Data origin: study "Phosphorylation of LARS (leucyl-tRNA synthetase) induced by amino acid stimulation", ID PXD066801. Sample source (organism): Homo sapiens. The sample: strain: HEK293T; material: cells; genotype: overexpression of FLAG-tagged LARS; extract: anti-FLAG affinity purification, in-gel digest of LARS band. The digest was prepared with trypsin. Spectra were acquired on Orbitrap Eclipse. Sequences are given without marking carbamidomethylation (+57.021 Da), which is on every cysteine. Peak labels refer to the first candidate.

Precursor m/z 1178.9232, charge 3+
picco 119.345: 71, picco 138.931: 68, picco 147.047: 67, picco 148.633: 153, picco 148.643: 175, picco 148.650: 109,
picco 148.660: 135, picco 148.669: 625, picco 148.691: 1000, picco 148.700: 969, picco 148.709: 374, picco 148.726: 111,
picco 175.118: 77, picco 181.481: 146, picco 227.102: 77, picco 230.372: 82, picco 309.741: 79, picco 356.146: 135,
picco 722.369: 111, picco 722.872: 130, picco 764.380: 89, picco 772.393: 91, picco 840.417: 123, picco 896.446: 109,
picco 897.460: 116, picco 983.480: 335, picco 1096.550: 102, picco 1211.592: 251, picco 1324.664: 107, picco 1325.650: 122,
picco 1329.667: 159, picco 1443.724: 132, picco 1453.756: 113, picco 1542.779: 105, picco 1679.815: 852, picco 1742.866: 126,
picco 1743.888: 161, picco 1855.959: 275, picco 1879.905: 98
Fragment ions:
* 175.118 = y1
* 356.146 = PEE internal
* 722.369 = b12^2
* 722.872 = b12^2 M+1
* 840.417 = y14^2
* 896.446 = y7
* 983.480 = y8
* 1096.550 = y9
* 1211.592 = y10
* 1324.664 = y11
* 1329.667 = b11
* 1443.724 = b12
* 1542.779 = b13
* 1679.815 = y14
* 1742.866 = b15
* 1855.959 = b16
Top hit: ILNDVQDRFEVNVAELPEEIDISTYIEQSR (good, 90%)
Mods: none | Chemical formula: C154H244N40O55 | Precursor mass error: -1.4 ppm | Intensity explained: 38% | Cleavages seen: 11 of 29 | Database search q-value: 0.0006 | Residues the ladder does not order: I1-V11, A14-E15, P17-E19, T24-S29